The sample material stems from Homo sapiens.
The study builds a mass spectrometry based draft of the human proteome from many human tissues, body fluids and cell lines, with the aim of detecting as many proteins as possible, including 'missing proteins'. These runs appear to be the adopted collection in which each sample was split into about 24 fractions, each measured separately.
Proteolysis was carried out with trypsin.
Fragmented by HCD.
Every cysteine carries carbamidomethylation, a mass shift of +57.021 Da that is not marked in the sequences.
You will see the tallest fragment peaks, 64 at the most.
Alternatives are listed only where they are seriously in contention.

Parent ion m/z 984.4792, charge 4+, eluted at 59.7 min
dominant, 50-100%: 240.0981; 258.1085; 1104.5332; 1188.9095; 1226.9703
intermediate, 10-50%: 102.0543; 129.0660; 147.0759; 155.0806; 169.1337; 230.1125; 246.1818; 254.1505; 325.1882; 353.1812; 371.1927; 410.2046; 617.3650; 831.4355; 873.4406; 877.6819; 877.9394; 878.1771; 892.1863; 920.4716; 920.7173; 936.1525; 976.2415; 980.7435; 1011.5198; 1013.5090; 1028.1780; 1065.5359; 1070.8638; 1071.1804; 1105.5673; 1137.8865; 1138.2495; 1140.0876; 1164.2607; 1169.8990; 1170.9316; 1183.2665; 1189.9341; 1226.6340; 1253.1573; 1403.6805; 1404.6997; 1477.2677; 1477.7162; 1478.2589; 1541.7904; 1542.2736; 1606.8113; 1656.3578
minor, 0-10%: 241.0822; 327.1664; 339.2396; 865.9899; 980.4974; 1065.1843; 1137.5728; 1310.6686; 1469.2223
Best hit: EQLGPVTQEFWDNLEKETEGLRQEMSKDLEEVK
Estimated confidence: 90%
Modified residues: none
Chemical formula: C170H268N44O61S
Calculated mass: 3933.8942 Da
Precursor error: -1.7 ppm
Matched intensity: 42%
Bonds covered: 10 of 32
Taxon: Homo sapiens
Measured neutral mass: 3933.888 Da
Ion assignments: y2 +VK (246.1818), y14^2+ (831.4355), y23^2+ (1403.6805), y25^3+ +EF (1028.1780), y26^3+ +Q (1070.8638), y27^3+ +T (1104.5332), y28^3+ +V (1137.5728), y29^3+ +P (1169.8990), y30^3+ +G (1188.9095), b2 +EQ (258.1085), b3 +L (371.1927), b2-18 (240.0981), b2-17 (241.0822), b3-18 (353.1812), b4-18 (410.2046), a1 (102.0543), a2 (230.1125), int(GP) (155.0806), int(GPV) (254.1505)